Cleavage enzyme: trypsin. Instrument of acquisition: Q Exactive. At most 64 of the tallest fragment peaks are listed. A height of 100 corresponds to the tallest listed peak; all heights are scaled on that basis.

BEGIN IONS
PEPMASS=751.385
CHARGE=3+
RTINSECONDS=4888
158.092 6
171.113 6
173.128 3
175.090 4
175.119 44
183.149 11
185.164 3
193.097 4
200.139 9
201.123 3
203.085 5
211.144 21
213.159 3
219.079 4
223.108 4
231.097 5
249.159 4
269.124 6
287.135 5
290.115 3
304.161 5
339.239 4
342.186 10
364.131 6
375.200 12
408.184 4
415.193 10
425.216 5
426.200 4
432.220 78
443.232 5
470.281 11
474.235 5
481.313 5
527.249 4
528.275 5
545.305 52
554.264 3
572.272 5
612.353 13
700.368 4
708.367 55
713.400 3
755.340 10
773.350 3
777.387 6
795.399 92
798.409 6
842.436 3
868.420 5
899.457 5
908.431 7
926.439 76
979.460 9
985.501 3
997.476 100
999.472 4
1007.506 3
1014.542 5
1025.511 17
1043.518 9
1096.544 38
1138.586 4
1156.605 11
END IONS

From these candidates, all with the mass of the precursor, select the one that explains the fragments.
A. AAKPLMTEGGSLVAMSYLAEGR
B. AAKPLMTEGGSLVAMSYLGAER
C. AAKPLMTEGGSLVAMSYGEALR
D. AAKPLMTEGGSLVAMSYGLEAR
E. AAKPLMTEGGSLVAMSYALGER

B
Matched fragment ions of the b and y series: 15 for A, 17 for B, 14 for C, 15 for D and 15 for E.

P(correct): 99%
Assignments: y_1-NH3+ = 158.092, internal VA = 171.113, internal SL-CO = 173.128, internal AM-CO = 175.090, y_1+ = 175.119, internal PL-CO = 183.149, internal LV-CO = 185.164, internal AK = 200.139, internal SL = 201.123, internal AM = 203.085, internal PL = 211.144, internal LV = 213.159, internal MS = 219.079, internal TE = 231.097, y_2-NH3+ = 287.135, internal AMS = 290.115, y_2+ = 304.161, internal KPL = 339.239, internal PLM = 342.186, y_3+ = 375.200, y_4-NH3+ = 415.193, y_4+ = 432.220, internal PLMT = 443.232, internal KPLM = 470.281, b_5+ = 481.313, y_5-NH3+ = 528.275, y_5+ = 545.305, internal PLMTE = 572.272, b_6+ = 612.353, y_6+ = 708.367, b_7+ = 713.400, y_7-H2O+ = 777.387, y_7+ = 795.399, b_8+ = 842.436, b_9+ = 899.457, y_8-H2O+ = 908.431, y_8+ = 926.439, y_9-H2O+ = 979.460, y_9+ = 997.476, b_11-H2O+ = 1025.511, b_11+ = 1043.518, y_10+ = 1096.544, b_12-H2O+ = 1138.586, b_12+ = 1156.605